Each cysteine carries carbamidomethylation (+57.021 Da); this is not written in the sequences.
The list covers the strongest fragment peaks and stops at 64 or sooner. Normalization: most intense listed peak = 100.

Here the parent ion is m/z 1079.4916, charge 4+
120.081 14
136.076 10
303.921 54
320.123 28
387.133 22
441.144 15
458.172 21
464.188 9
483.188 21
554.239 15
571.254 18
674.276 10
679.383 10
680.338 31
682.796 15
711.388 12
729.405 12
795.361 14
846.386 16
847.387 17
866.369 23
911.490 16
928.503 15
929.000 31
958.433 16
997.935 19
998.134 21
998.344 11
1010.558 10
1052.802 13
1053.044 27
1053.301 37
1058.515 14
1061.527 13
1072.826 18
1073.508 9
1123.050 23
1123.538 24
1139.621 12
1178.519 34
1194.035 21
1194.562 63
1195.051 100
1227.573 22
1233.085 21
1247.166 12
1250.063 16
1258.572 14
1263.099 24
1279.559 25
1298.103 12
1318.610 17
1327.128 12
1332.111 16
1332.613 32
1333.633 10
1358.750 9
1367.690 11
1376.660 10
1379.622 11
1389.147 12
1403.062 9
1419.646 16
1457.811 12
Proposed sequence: FTVKDCDPNTGEIDEEGYEDEYVLEDLEVTVADHIQK, probability 90%
Molecular formula: C186H280N44O72S; Calculated mass: 4313.9322 Da; Intensity explained: 19%; Source protein: Coatomer subunit gamma-1 (Copg1, Q9QZE5); Location: 730-766; Taxon: Mus musculus; Precursor neutral mass: 4313.937 Da; Residues the ladder does not order: F1-D7, P8-T10, G11-E12, D14-E16, G17-Y18, D20-E25, D26-L27, T30-V31, A32-K37
Peak labels: 1178.519 [b(10)], 866.369 [b(7)], 1123.050 [y(19)++], 1233.085 [y(21)++], 1419.646 [y(24)++], 911.490 [y(8)], 682.796 [b(12)++], 1058.515 [y(18)++], 120.081 [imm(F)], 711.388 [y(6)], 1139.621 [y(10)], 1367.690 [y(12)], 1010.558 [y(9)], 136.076 [imm(Y)], 674.276 [b(12)-NH3++]

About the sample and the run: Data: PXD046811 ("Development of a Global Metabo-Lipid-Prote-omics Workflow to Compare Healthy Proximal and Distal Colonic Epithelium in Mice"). Material from Mus musculus was analysed. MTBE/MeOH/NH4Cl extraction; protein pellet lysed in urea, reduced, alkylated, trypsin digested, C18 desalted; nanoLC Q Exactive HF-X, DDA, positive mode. Proteins were digested with trypsin. Mass spectrometer: Q Exactive HF-X. Fragmentation method: HCD.